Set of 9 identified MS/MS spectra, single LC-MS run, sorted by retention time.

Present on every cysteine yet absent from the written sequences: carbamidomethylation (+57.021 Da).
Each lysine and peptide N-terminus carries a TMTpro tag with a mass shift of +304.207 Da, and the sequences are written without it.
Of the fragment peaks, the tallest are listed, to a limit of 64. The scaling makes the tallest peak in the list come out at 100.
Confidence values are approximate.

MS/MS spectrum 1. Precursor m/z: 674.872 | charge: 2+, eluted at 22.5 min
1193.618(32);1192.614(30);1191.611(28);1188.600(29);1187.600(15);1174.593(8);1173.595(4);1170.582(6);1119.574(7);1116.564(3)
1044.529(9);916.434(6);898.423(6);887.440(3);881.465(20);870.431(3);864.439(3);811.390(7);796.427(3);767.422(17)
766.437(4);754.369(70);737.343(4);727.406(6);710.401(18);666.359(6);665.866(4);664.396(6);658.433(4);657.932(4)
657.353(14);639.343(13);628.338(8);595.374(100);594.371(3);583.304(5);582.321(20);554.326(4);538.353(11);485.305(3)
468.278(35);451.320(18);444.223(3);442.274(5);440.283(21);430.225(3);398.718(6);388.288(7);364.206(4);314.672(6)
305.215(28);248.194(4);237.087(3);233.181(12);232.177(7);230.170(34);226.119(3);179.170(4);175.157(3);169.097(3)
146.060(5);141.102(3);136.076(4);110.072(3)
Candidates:
1) YNGN[Deamidated]GSK (high)
Protein: Superkiller complex protein 8 (SKIC8, Q9GZS3); Neutral mass: 1347.729 Da
Peaks accounted for: 451.320 is y1 | 538.353 is y2 | 595.374 is y3 | 710.401 is y4 | 767.422 is y5 | 881.465 is y6 | 468.278 is b1 | 582.321 is b2 | 639.343 is b3 | 754.369 is b4 | 811.390 is b5 | 898.423 is b6 | 864.439 is y6-NH3 | 737.343 is b4-NH3 | 440.283 is a1 | 554.326 is a2 | 870.431 is a6 | 665.866 is precursor-H2O 2+ | 666.359 is precursor-NH3 2+ | 136.076 is immonium Y | 305.215 is cleaved tag

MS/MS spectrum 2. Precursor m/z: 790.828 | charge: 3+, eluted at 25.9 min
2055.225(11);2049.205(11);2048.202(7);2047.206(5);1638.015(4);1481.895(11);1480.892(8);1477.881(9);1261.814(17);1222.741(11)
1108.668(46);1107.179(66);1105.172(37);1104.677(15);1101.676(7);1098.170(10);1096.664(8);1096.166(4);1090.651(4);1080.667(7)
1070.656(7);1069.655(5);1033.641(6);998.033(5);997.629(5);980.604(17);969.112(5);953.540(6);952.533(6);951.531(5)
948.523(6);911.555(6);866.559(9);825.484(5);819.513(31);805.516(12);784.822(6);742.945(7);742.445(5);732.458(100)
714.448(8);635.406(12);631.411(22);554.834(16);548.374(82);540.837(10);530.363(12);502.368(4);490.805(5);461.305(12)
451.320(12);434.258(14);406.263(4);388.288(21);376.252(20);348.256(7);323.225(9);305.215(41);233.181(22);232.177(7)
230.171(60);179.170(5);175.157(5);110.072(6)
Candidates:
1) EKNQPKPSPK selected as M+1 (high)
Protein: Alpha-2-macroglobulin receptor-associated protein (LRPAP1, P30533); Neutral mass: 2369.462 Da (M+1 peak)
Peaks accounted for: 451.320 is y1 | 548.374 is y2 | 635.406 is y3 | 732.458 is y4 | 1261.814 is y6 | 631.411 is y6 2+ | 434.258 is b1 | 866.559 is b2 | 980.604 is b3 | 490.805 is b3 2+ | 1108.668 is b4 | 554.834 is b4 2+ | 1638.015 is b6 | 819.513 is b6 2+ | 911.555 is b8 2+ | 530.363 is y2-H2O | 714.448 is y4-H2O | 1090.651 is b4-H2O | 406.263 is a1 | 1080.667 is a4 | 784.822 is precursor-NH3 3+ | 305.215 is cleaved tag

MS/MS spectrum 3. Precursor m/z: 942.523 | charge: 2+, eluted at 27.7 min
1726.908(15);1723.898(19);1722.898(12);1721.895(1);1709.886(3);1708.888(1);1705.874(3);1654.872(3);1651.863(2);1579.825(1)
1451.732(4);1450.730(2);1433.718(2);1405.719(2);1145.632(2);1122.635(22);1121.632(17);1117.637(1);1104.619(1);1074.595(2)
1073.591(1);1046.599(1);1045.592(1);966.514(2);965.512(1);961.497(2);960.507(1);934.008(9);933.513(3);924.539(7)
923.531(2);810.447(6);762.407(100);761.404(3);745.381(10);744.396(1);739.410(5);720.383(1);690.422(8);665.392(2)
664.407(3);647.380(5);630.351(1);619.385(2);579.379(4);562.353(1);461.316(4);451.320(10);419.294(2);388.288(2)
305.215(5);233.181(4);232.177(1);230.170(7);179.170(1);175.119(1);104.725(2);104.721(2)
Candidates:
1) RGEDPTIACQK selected as M+1 (high)
Protein: N(4)-(beta-N-acetylglucosaminyl)-L-asparaginase (AGA, P20933); Neutral mass: 1883.031 Da (M+1 peak)
Peaks accounted for: 451.320 is y1 | 579.379 is y2 | 739.410 is y3 | 810.447 is y4 | 923.531 is y5 | 1121.632 is y7 | 461.316 is b1 | 647.380 is b3 | 762.407 is b4 | 960.507 is b6 | 1073.591 is b7 | 562.353 is y2-NH3 | 630.351 is b3-NH3 | 744.396 is b4-H2O | 745.381 is b4-NH3 | 619.385 is a3 | 1045.592 is a7 | 933.513 is precursor-NH3 2+ | 305.215 is cleaved tag | 924.539 is y5 isotope | 934.008 is precursor-NH3 2+ isotope | 1046.599 is a7 isotope | 1074.595 is b7 isotope | 1122.635 is y7 isotope

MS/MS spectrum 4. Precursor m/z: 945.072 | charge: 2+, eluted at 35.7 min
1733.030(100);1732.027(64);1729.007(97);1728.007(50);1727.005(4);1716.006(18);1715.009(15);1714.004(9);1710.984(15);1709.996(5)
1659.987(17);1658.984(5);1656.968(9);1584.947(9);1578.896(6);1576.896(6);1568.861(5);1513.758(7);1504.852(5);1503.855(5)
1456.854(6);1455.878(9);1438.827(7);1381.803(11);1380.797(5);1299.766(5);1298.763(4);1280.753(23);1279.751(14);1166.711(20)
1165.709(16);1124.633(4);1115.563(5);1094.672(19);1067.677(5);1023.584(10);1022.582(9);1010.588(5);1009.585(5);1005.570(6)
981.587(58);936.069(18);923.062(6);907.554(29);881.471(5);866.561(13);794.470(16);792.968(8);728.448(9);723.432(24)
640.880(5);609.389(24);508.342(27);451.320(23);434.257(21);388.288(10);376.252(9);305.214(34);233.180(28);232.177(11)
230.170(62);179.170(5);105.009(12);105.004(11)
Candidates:
1) EKDLANTGK selected as M+1 (high)
Protein: Kinectin (KTN1, Q86UP2); Neutral mass: 1888.129 Da (M+1 peak)
Peaks accounted for: 451.320 is y1 | 508.342 is y2 | 609.389 is y3 | 723.432 is y4 | 794.470 is y5 | 907.554 is y6 | 1022.582 is y7 | 434.257 is b1 | 866.561 is b2 | 981.587 is b3 | 1094.672 is b4 | 1165.709 is b5 | 1279.751 is b6 | 1380.797 is b7 | 305.214 is cleaved tag | 1023.584 is y7 isotope | 1166.711 is b5 isotope | 1280.753 is b6 isotope | 1381.803 is b7 isotope

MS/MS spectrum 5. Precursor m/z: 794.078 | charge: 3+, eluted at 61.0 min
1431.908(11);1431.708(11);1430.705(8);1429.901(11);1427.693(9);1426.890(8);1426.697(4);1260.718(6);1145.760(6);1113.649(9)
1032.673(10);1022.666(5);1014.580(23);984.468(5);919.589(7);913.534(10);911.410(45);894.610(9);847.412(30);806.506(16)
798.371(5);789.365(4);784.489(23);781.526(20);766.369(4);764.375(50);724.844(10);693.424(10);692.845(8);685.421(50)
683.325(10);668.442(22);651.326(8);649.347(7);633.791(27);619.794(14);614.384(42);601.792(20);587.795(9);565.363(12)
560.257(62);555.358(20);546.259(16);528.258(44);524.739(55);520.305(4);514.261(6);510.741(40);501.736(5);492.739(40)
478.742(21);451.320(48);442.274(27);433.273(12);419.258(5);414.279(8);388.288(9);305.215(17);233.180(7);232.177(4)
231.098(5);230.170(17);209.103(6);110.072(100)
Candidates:
1) QSEDM[Oxidation]HAFVTEVAYK selected as M+1 (high)
Protein: Dihydroxyacetone phosphate acyltransferase (GNPAT, O15228); Neutral mass: 2379.212 Da (M+1 peak)
Peaks accounted for: 451.320 is y1 | 614.384 is y2 | 685.421 is y3 | 784.489 is y4 | 913.534 is y5 | 1014.580 is y6 | 1113.649 is y7 | 1260.718 is y8 | 433.273 is b1 | 520.305 is b2 | 649.347 is b3 | 764.375 is b4 | 911.410 is b5 | 524.739 is b6 2+ | 560.257 is b7 2+ | 633.791 is b8 2+ | 683.325 is b9 2+ | 798.371 is b11 2+ | 847.412 is b5-CH4SO | 984.468 is b6-CH4SO | 724.844 is b10-H2O 2+ | 789.365 is b11-H2O 2+ | 209.103 is int. HA | 231.098 is int. TE | 110.072 is immonium H | 305.215 is cleaved tag

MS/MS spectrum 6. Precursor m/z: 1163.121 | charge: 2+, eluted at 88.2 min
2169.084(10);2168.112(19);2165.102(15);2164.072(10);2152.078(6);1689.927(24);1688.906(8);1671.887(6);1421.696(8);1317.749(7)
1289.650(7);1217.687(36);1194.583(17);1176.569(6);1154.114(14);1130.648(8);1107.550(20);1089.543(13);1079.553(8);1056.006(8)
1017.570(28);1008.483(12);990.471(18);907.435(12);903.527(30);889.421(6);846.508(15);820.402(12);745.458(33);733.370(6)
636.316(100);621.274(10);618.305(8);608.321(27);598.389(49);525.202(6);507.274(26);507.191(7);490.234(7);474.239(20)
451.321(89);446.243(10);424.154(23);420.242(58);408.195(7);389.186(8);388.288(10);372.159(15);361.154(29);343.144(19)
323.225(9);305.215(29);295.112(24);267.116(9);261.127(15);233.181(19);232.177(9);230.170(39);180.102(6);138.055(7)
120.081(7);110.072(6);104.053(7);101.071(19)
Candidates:
1) DSEPSSTVSLNGTFFK selected as M+1 (high)
Protein: Transcription termination factor 2 (TTF2, Q9UNY4); Neutral mass: 2324.227 Da (M+1 peak)
Peaks accounted for: 451.321 is y1 | 598.389 is y2 | 745.458 is y3 | 846.508 is y4 | 903.527 is y5 | 1017.570 is y6 | 1130.648 is y7 | 1217.687 is y8 | 1688.906 is y13 | 420.242 is b1 | 507.274 is b2 | 636.316 is b3 | 733.370 is b4 | 820.402 is b5 | 907.435 is b6 | 1008.483 is b7 | 1107.550 is b8 | 1194.583 is b9 | 1671.887 is y13-NH3 | 618.305 is b3-H2O | 889.421 is b6-H2O | 990.471 is b7-H2O | 1089.543 is b8-H2O | 1176.569 is b9-H2O | 1289.650 is b10-H2O | 608.321 is a3 | 1079.553 is a8 | 1154.114 is precursor-NH3 2+ | 120.081 is immonium F | 305.215 is cleaved tag

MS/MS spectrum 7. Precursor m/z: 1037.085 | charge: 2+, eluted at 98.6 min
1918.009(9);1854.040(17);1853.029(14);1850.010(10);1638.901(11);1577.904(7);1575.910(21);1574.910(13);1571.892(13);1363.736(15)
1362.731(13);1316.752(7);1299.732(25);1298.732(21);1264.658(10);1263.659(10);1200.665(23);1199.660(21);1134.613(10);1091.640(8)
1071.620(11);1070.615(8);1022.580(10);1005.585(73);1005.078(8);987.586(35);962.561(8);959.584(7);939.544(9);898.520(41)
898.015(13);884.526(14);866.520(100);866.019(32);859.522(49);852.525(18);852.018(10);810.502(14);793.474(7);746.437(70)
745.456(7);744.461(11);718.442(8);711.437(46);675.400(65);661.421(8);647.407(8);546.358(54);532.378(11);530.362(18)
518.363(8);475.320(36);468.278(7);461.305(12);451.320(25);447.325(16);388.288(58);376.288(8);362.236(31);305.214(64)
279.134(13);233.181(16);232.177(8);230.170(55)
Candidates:
1) GLAEALQM[Oxidation]EVKPY (high)
Protein: 3-ketodihydrosphingosine reductase (KDSR, Q06136); Neutral mass: 2072.155 Da; Specificity: one end was not made by the enzyme
Peaks accounted for: 279.134 is y2 | 711.437 is y3 | 810.502 is y4 | 939.544 is y5 | 362.236 is b1 | 475.320 is b2 | 546.358 is b3 | 675.400 is b4 | 746.437 is b5 | 859.522 is b6 | 987.586 is b7 | 1134.613 is b8 | 1263.659 is b9 | 1362.731 is b10 | 898.015 is b11 2+ | 793.474 is y4-NH3 | 1022.580 is y6-CH4SO | 1070.615 is b8-CH4SO | 1199.660 is b9-CH4SO | 1298.732 is b10-CH4SO | 447.325 is a2 | 518.363 is a3 | 647.407 is a4 | 718.442 is a5 | 959.584 is a7 | 1005.078 is precursor-CH4SO 2+ | 661.421 is int. EVK | 305.214 is cleaved tag | 1200.665 is b9-CH4SO isotope | 1264.658 is b9 isotope | 1299.732 is b10-CH4SO isotope | 1363.736 is b10 isotope

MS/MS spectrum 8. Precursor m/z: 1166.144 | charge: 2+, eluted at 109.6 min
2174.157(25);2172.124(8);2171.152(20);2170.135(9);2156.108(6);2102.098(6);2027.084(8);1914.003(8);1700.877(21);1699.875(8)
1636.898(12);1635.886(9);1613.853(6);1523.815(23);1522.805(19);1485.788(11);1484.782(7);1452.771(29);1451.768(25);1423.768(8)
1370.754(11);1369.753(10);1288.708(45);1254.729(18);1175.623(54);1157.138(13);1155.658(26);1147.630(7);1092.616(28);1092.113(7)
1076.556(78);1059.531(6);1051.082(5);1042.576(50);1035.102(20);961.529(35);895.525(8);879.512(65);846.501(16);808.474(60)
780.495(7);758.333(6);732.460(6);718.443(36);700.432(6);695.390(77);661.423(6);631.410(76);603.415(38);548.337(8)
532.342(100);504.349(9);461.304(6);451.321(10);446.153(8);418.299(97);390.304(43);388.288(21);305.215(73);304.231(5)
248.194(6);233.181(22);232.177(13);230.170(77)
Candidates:
1) LNVSQDDVLYALKDE selected as M+1 (high)
Protein: Origin recognition complex subunit 1 (ORC1, Q13415); Neutral mass: 2330.273 Da (M+1 peak)
Peaks accounted for: 695.390 is y3 | 808.474 is y4 | 879.512 is y5 | 1042.576 is y6 | 1155.658 is y7 | 1254.729 is y8 | 1369.753 is y9 | 1484.782 is y10 | 1699.875 is y12 | 418.299 is b1 | 532.342 is b2 | 631.410 is b3 | 718.443 is b4 | 846.501 is b5 | 961.529 is b6 | 1076.556 is b7 | 1175.623 is b8 | 1288.708 is b9 | 1451.768 is b10 | 1522.805 is b11 | 1635.886 is b12 | 1092.113 is b14 2+ | 700.432 is b4-H2O | 1059.531 is b7-NH3 | 390.304 is a1 | 504.349 is a2 | 603.415 is a3 | 1147.630 is a8 | 1423.768 is a10 | 1157.138 is precursor-NH3 2+ | 446.153 is int. SQDD | 548.337 is int. KD | 661.423 is int. LKD | 732.460 is int. ALKD | 780.495 is int. YALK | 305.215 is cleaved tag | 1092.616 is b14 2+ isotope | 1370.754 is y9 isotope | 1452.771 is b10 isotope | 1485.788 is y10 isotope | 1523.815 is b11 isotope | 1636.898 is b12 isotope | 1700.877 is y12 isotope

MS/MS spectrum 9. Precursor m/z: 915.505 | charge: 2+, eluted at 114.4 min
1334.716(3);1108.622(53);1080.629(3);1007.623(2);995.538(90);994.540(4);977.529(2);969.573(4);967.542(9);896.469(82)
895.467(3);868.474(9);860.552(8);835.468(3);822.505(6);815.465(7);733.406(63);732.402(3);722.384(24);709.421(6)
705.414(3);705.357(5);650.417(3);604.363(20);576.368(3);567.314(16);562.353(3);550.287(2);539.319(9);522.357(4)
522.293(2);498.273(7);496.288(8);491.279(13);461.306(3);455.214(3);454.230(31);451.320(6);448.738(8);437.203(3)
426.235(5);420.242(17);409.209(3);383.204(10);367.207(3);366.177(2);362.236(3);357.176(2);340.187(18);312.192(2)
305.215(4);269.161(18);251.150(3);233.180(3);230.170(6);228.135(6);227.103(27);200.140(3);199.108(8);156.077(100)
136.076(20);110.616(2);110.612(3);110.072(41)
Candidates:
1) DALEYVIPELNIH (high)
Protein: Signal-induced proliferation-associated 1-like protein 3 (SIPA1L3, O60292); Neutral mass: 1828.995 Da; Specificity: one end was not made by the enzyme
Peaks accounted for: 156.077 is y1 | 269.161 is y2 | 383.204 is y3 | 496.288 is y4 | 722.384 is y6 | 835.468 is y7 | 420.242 is b1 | 491.279 is b2 | 604.363 is b3 | 733.406 is b4 | 896.469 is b5 | 995.538 is b6 | 1108.622 is b7 | 1334.716 is b9 | 251.150 is y2-H2O | 366.177 is y3-NH3 | 705.357 is y6-NH3 | 977.529 is b6-H2O | 576.368 is a3 | 705.414 is a4 | 868.474 is a5 | 967.542 is a6 | 1080.629 is a7 | 199.108 is int. PE-CO | 200.140 is int. LN-CO | 227.103 is int. PE | 228.135 is int. LN | 340.187 is int. IPE | 357.176 is int. ELN | 454.230 is int. PELN | 567.314 is int. PELNI | 110.072 is immonium H | 136.076 is immonium Y | 305.215 is cleaved tag

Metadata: Sample conditions: organism: Homo sapiens; influenza A virus; strain: A549; material: cells; fraction: F14. Proteins were cut into peptides with trypsin. Ions fragmented via HCD.